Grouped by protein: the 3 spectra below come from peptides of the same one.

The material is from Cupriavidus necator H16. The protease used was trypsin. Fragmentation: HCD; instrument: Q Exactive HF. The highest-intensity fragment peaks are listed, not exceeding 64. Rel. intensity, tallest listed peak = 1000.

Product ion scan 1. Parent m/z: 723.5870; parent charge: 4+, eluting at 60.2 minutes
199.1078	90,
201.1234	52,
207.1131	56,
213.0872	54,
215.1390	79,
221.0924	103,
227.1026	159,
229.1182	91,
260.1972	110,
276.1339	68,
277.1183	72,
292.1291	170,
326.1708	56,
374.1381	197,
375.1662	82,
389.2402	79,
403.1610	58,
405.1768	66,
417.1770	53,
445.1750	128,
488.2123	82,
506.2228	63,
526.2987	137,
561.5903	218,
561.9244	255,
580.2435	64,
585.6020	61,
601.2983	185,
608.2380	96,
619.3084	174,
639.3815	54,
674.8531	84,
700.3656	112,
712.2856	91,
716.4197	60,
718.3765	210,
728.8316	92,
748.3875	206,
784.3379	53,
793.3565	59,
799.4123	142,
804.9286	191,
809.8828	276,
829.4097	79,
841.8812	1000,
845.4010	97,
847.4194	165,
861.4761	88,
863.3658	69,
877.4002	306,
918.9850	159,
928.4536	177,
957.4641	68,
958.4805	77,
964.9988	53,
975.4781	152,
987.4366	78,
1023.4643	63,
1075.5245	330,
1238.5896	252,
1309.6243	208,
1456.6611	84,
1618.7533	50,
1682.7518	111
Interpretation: AGFETLVEAGYAPEM[+15.9949]AYFEC[+57.0215]LHELK 0.99
Peak labels: 199.1078 is PE-CO internal, 201.1234 is VE-CO internal, 215.1390 is TL internal, 221.0924 is GY internal, 227.1026 is PE internal, 229.1182 is VE internal, 260.1972 is y2, 276.1339 is b3, 277.1183 is FE internal, 292.1291 is AGY internal, 374.1381 is PEM[+15.9949] internal, 389.2402 is y3, 405.1768 is b4, 445.1750 is APEM[+15.9949] internal, 488.2123 is b5-H2O, 506.2228 is b5, 526.2987 is y4, 561.5903 is y13+++, 561.9244 is y13+++ isotope, 601.2983 is b6-H2O, 608.2380 is PEM[+15.9949]AY internal, 619.3084 is b6, 639.3815 is y5, 700.3656 is b7-H2O, 718.3765 is b7, 728.8316 is y11++, 793.3565 is y12++, 799.4123 is y6, 809.8828 is y13-CH4SO++, 829.4097 is b8-H2O, 841.8812 is y13++, 845.4010 is y14-CH4SO++, 847.4194 is b8, 877.4002 is y14++, 928.4536 is y7, 957.4641 is b10-H2O, 975.4781 is b10, 987.4366 is y16++, 1075.5245 is y8, 1238.5896 is y9, 1309.6243 is y10, 1456.6611 is y11, 1618.7533 is y13-CH4SO, 1682.7518 is y13

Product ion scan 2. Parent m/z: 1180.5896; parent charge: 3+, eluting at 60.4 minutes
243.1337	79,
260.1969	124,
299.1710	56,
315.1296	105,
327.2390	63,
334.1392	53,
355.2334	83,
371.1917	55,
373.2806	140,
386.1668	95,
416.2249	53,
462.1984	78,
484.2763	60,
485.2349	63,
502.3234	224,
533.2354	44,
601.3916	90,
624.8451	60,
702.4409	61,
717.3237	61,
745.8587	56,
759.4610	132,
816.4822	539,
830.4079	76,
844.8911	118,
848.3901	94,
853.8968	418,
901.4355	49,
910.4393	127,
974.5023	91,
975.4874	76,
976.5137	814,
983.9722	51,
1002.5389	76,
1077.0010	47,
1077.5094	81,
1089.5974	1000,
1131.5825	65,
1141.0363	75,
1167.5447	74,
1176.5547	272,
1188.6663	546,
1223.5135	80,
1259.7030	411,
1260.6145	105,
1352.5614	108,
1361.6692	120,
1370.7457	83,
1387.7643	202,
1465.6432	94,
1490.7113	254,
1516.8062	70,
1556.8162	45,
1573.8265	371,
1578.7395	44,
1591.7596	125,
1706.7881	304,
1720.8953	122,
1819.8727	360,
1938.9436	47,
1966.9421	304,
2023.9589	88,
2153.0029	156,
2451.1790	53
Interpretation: AGIIETNFREETETDLFGEQAVLC[+57.0215]GGTVELIK 0.99
Peak labels: 243.1337 is IE internal, 260.1969 is y2, 299.1710 is QAV internal, 315.1296 is GEQ internal, 327.2390 is a4, 334.1392 is FGE internal, 355.2334 is b4, 373.2806 is y3, 386.1668 is GEQA internal, 462.1984 is FGEQ internal, 484.2763 is b5, 502.3234 is y4, 601.3916 is y5, 702.4409 is y6, 745.8587 is b13++, 759.4610 is y7, 816.4822 is y8, 844.8911 is b15-H2O++, 853.8968 is b15++, 901.4355 is b16-H2O++, 910.4393 is b16++, 976.5137 is y9, 983.9722 is b17++, 1002.5389 is b9, 1077.0010 is b19++, 1077.5094 is b19++ isotope, 1089.5974 is y10, 1131.5825 is b10, 1141.0363 is b20++, 1167.5447 is b21-H2O++, 1176.5547 is b21++, 1188.6663 is y11, 1259.7030 is y12, 1260.6145 is b11, 1361.6692 is b12, 1370.7457 is y13-NH3, 1387.7643 is y13, 1490.7113 is b13, 1516.8062 is y14, 1573.8265 is y15, 1591.7596 is b14, 1706.7881 is b15, 1720.8953 is y16, 1819.8727 is b16, 1938.9436 is a17, 1966.9421 is b17, 2023.9589 is b18, 2153.0029 is b19, 2451.1790 is b22

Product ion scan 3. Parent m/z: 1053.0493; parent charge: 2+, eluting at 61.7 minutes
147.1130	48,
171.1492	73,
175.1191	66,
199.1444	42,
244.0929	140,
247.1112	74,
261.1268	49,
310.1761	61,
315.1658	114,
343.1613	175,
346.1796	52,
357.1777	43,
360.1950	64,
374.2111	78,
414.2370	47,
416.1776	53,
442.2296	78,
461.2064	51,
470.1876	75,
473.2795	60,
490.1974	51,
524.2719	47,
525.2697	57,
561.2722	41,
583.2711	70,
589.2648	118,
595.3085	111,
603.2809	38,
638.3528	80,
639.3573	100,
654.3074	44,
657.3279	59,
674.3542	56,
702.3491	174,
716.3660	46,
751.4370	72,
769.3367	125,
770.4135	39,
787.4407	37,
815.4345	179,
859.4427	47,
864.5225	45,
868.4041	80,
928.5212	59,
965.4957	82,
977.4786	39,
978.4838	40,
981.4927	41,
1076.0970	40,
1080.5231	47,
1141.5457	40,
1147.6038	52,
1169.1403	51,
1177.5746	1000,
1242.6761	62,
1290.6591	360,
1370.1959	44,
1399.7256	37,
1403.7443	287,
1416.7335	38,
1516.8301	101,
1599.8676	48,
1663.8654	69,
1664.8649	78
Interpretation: GADVVM[+15.9949]ILLPDEQIADVYK 0.99
Peak labels: 147.1130 is y1, 171.1492 is VV-CO internal, 199.1444 is VV internal, 244.0929 is b3, 247.1112 is VM[+15.9949] internal, 261.1268 is M[+15.9949]I internal, 310.1761 is y2, 315.1658 is a4, 343.1613 is b4, 346.1796 is VVM[+15.9949] internal, 360.1950 is VM[+15.9949]I internal, 374.2111 is M[+15.9949]IL internal, 414.2370 is a5, 442.2296 is b5, 461.2064 is DVVM[+15.9949] internal, 470.1876 is PDEQ internal, 473.2795 is VM[+15.9949]IL internal, 524.2719 is y4, 525.2697 is b6-CH4SO, 561.2722 is a6, 583.2711 is PDEQI internal, 589.2648 is b6, 595.3085 is y5, 638.3528 is b7-CH4SO, 654.3074 is PDEQIA internal, 674.3542 is a7, 702.3491 is b7, 751.4370 is b8-CH4SO, 787.4407 is a8, 815.4345 is b8, 864.5225 is b9-CH4SO, 928.5212 is b9, 965.4957 is y8, 1080.5231 is y9, 1177.5746 is y10, 1290.6591 is y11, 1403.7443 is y12, 1516.8301 is y13, 1599.8676 is y14-CH4SO, 1663.8654 is y14, 1664.8649 is y14 isotope

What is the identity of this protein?
Ketol-acid reductoisomerase (NADP(+)) (ilvC, Q0KCU2).

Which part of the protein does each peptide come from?
GADVVMILLPDEQIADVYK (72-90), AGIIETNFREETETDLFGEQAVLCGGTVELIK (176-207), AGFETLVEAGYAPEMAYFECLHELK (208-232).

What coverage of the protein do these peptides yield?
Residue count: 76 covered of 338 total (22%).